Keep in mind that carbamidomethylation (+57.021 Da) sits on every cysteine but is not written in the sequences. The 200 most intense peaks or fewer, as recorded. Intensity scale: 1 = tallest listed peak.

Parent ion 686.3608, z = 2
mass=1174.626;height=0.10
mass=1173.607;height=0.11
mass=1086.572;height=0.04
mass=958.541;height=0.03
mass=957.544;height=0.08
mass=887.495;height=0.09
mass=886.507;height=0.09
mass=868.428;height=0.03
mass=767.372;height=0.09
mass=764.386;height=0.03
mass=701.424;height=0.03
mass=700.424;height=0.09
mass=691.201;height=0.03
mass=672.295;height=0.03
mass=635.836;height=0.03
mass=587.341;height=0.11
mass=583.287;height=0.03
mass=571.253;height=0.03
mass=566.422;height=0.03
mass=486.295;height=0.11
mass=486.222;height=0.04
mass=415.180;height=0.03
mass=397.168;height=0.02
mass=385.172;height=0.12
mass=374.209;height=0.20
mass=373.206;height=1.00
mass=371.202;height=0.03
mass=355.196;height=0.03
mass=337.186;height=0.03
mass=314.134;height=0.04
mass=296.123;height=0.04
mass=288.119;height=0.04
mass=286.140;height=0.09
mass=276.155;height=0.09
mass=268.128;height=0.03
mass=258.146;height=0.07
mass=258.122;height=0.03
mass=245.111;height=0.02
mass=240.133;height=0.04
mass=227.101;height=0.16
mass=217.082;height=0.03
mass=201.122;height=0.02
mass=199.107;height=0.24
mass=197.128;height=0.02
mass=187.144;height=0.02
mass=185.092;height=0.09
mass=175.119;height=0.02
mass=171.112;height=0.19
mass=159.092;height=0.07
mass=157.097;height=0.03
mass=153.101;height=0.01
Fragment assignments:
internal PS-CO 157.097
Imm-W 159.092
a2+ 171.112
internal PS 185.092
b2+ 199.107
internal SE 217.082
internal PE 227.101
internal AW 258.122
a3+ 258.146
b3-H2O+ 268.128
y2+ 276.155
b3+ 286.140
internal SEA 288.119
internal PSE-H2O 296.123
internal PSE 314.134
y3-H2O+ 355.196
y3+ 373.206
y3+ isotope 374.209
internal PSEA 385.172
b4-H2O+ 397.168
b4+ 415.180
b5+ 486.222
y4+ 486.295
internal PSEAW 571.253
y5+ 587.341
y11++ 635.836
b6+ 672.295
y6+ 700.424
y6+ isotope 701.424
b7-H2O+ 767.372
b8-H2O+ 868.428
y7+ 886.507
y8+ 957.544
y8+ isotope 958.541
y9+ 1086.572
y10+ 1173.607
Assignment: TPSEAWLTIPEK (0.99)
Modifications: none
Formula: C63H98N14O20
Explained intensity: 88%
Bonds covered: 10 of 11
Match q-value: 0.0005

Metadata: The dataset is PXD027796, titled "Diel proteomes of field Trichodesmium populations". Protease for the digest: trypsin. The instrument was Q Exactive HF.